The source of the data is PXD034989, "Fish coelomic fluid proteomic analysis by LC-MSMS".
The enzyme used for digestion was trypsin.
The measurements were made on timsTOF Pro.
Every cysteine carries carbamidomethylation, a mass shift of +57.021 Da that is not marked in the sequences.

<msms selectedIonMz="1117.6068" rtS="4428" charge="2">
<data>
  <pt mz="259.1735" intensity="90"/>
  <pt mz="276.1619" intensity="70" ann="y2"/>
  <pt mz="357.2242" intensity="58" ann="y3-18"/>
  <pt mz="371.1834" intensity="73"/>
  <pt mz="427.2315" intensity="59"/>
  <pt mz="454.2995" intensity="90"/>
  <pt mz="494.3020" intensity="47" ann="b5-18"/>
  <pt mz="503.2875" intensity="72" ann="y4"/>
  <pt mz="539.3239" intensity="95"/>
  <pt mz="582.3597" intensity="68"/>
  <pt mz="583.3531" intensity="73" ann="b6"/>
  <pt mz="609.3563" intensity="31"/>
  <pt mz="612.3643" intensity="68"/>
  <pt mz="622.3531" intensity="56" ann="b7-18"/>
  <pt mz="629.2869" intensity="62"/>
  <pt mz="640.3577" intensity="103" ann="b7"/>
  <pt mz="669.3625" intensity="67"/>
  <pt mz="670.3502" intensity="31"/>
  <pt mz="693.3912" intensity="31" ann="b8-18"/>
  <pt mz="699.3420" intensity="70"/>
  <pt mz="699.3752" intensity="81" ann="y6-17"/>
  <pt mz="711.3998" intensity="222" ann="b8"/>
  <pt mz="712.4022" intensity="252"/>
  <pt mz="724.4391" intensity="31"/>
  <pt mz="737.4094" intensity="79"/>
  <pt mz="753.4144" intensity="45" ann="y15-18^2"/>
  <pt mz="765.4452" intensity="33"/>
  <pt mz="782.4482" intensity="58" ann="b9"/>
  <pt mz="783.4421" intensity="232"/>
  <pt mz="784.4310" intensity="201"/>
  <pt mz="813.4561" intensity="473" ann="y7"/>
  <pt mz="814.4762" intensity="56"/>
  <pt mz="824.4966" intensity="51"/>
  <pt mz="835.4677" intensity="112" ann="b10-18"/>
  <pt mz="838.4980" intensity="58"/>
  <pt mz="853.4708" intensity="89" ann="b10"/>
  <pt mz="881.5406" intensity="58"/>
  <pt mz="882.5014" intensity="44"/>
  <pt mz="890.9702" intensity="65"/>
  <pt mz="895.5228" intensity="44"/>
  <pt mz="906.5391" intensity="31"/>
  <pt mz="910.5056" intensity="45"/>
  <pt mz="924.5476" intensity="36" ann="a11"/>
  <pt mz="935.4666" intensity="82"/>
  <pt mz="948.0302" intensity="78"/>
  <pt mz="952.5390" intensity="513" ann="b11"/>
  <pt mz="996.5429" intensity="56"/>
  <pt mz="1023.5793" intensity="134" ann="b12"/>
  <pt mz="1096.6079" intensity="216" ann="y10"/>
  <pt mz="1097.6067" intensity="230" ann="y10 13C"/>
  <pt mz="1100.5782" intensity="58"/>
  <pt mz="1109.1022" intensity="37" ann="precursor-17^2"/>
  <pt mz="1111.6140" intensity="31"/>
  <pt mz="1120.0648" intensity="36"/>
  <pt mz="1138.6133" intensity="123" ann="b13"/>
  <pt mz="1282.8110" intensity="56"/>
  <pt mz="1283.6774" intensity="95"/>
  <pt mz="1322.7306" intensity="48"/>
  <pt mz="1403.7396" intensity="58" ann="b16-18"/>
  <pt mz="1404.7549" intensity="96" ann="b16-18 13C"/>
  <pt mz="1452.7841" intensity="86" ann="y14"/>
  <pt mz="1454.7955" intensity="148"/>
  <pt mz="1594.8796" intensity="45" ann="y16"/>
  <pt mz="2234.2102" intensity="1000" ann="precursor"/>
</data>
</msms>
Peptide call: EVLLGAGAAAVADPSVPNVQVTR
How sure: high
Elemental formula: C97H164N28O32
Matched intensity: 60%
Bond coverage: 11 of 22
Precursor neutral mass: 2233.199 Da
Stretches of unproven order: E1-A6, P14-V16, P17-V19, Q20-V21, T22-R23